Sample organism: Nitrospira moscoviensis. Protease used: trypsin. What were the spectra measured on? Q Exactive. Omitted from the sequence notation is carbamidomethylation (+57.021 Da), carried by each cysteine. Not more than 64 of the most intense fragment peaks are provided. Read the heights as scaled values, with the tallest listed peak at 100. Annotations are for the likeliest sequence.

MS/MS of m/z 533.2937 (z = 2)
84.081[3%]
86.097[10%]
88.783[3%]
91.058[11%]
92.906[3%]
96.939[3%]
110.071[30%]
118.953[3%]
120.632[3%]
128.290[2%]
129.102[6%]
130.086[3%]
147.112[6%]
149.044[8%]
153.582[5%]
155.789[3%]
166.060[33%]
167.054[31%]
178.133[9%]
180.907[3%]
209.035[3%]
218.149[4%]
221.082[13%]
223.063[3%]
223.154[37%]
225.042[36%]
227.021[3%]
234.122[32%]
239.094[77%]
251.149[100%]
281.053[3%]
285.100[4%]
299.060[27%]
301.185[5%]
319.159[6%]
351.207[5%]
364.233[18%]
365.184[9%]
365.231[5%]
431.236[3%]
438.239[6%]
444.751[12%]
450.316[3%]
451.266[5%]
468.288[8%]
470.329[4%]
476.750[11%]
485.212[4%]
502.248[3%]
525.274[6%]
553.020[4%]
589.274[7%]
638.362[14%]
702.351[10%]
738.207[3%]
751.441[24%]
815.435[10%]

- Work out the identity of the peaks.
  147.112 (y1 +K) | 218.149 (y2 +A) | 365.184 (y3 +M[Oxidation]) | 589.274 (y5 +SH) | 702.351 (y6 +L) | 815.435 (y7 +I) | 476.750 (y8(2+) +H) | 251.149 (b2 +LH) | 364.233 (b3 +I) | 351.207 (b6(2+) +LSH) | 129.102 (y1-H2O) | 130.086 (y1-NH3) | 301.185 (y3-CH4SO) | 485.212 (y4-NH3) | 525.274 (y5-CH4SO) | 638.362 (y6-CH4SO) | 751.441 (y7-CH4SO) | 444.751 (y8-CH4SO(2+)) | 223.154 (a2) | 451.266 (int HILS) | 84.081 (immonium K-NH3) | 86.097 (immonium L/I) | 110.071 (immonium H)

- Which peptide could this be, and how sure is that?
  LHILSHM[Oxidation]AK
Confidence: secure
Other candidates: none

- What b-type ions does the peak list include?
  b2, b3 and b6.

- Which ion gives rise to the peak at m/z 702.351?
  m/z 702.351 corresponds to y6, i.e. the last 6 residues (LSHMAK), charge 1+.